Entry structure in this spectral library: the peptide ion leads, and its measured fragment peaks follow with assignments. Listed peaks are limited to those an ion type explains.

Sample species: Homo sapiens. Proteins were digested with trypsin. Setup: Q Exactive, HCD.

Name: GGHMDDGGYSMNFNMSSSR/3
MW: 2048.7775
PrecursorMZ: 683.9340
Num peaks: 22
104.053 32 M immonium
110.072 34 H immonium
120.081 60 F immonium
136.076 100 Y immonium
175.119 25 y1
234.124 9 int NF-CO
246.090 8 int MN
252.109 13 b3
262.119 9 int NF
349.183 13 y3
436.216 33 y4
567.256 29 y5
613.205 9 b6
681.299 40 y6
727.244 27 b8
828.366 31 y7
890.308 19 b9
925.384 12 y8-NH3
942.411 35 y8
959.327 18 b10-H2O
977.340 20 b10
1073.456 8 y9
Probability: 0.99

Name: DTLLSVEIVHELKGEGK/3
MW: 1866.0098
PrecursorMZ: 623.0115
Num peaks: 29
102.055 33 E immonium
110.072 54 H immonium
129.102 100 y1-H2O
130.086 35 y1-NH3
147.113 46 y1
173.128 23 int LS-CO
187.108 51 y2-NH3
187.144 61 int TL-CO
189.087 71 a2
199.071 49 b2-H2O
201.123 44 int LS
204.134 45 y2
215.138 26 int TL
217.082 75 b2
229.117 29 int VE
312.155 93 b3-H2O
316.150 51 y3-NH3
330.168 34 b3
390.198 31 y4
429.234 36 int LSVE
449.244 26 y8²⁺
518.290 24 y5
619.838 24 y11²⁺
669.373 24 y12²⁺
712.889 87 y13²⁺
760.423 38 y7
769.434 54 y14²⁺
897.477 80 y8
996.543 44 y9
Probability: 0.99

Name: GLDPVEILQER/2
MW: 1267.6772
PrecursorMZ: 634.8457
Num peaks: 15
101.071 15 Q immonium
102.055 14 E immonium
143.118 63 a2
171.113 43 b2
175.119 35 y1
286.138 18 b3
326.171 19 int LDP
432.220 18 y3
492.280 25 y8²⁺
545.304 33 y4
658.387 46 y5
787.430 100 y6
886.499 37 y7
983.552 65 y8
1098.578 13 y9
Probability: 0.99